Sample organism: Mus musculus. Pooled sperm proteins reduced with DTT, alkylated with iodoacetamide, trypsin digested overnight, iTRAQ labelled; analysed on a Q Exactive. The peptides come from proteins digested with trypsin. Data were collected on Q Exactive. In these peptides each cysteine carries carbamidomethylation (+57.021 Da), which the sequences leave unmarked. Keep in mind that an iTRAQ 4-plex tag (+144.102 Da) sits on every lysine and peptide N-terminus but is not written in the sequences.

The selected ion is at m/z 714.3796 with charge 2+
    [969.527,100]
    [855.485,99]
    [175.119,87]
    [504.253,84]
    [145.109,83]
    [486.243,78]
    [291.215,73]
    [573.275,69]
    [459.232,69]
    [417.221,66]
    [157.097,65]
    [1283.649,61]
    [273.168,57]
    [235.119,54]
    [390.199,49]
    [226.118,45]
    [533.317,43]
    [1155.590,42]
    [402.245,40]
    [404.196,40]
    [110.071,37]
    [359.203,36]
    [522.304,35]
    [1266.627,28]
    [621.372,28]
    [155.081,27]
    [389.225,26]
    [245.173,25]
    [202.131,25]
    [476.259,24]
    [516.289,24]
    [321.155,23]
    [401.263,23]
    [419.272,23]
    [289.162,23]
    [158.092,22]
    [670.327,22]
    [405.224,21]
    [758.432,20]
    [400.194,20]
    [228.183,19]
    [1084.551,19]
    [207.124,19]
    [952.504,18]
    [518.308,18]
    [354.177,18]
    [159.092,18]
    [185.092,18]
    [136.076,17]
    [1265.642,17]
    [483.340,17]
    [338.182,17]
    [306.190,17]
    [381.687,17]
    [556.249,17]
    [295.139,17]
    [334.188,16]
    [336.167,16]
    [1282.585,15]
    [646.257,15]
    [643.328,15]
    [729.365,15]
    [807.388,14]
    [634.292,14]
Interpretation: QADNPHVALYR
Match confidence: 0.99
Chemical formula: C60[13C]3H98N19[15N]O18
Calculated mass: 1426.7439 Da
Mass error: +0.5 ppm
Intensity explained: 46%
Bonds covered: 9 of 10
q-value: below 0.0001
From protein: Hypoxia up-regulated protein 1 (Hyou1, Q9JKR6)
Taxon: Mus musculus
Precursor neutral mass: 1426.745 Da
Matched peaks: 110.071 is H immonium; 136.076 is Y immonium; 145.109 is cleaved tag; 158.092 is y1-NH3; 175.119 is y1; 245.173 is a1; 273.168 is b1; 321.155 is y2-NH3; 334.188 is PHV internal; 338.182 is y2; 404.196 is b6^2+; 405.224 is PHVA internal; 459.232 is b3; 518.308 is PHVAL internal; 522.304 is y4; 556.249 is b4-NH3; 573.275 is b4; 621.372 is y5; 670.327 is b5; 758.432 is y6; 807.388 is b6; 855.485 is y7; 952.504 is y8-NH3; 969.527 is y8; 1084.551 is y9; 1155.590 is y10